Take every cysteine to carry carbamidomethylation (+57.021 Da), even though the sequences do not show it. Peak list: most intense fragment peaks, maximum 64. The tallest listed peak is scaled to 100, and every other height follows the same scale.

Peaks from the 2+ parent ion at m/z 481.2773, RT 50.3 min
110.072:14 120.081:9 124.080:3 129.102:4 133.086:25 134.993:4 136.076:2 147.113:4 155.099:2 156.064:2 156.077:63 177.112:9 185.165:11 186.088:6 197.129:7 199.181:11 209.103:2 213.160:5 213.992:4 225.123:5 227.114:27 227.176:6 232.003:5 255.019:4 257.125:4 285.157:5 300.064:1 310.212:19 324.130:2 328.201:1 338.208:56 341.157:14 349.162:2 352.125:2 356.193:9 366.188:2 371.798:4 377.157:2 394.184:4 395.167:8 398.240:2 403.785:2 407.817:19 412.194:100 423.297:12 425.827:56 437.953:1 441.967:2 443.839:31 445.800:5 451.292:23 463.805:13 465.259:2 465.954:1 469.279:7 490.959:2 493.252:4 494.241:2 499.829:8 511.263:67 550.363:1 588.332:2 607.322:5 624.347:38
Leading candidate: [Gln->pyro-Glu]-QLILVANAH
Confidence: 50%
Lower-ranked matches: [Gln->pyro-Glu]-QLLIVANAH 50%
The sequence fits with Ile and with Leu.
Neutral mass: 960.540 Da
Assigned peaks for the first candidate:
ion	m/z
imm(H)	110.07
y1	156.08
internal LV-CO	185.17
internal AN	186.09
a2	197.13
internal LI-CO	199.18
y2-H2O	209.10
internal LV	213.16
b2	225.12
y2	227.11
internal LI	227.18
internal ANA	257.13
internal VAN	285.16
a3	310.21
y3-NH3	324.13
b3	338.21
y3	341.16
internal VANA	356.19
y4-H2O	394.18
y4-NH3	395.17
internal LVAN	398.24
y4	412.19
a4	423.30
b4	451.29
y5-NH3	494.24
y5	511.26
b5	550.36
y6-NH3	607.32
y6	624.35

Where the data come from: The biological material was derived from Homo sapiens. The peptide ions were fragmented by HCD.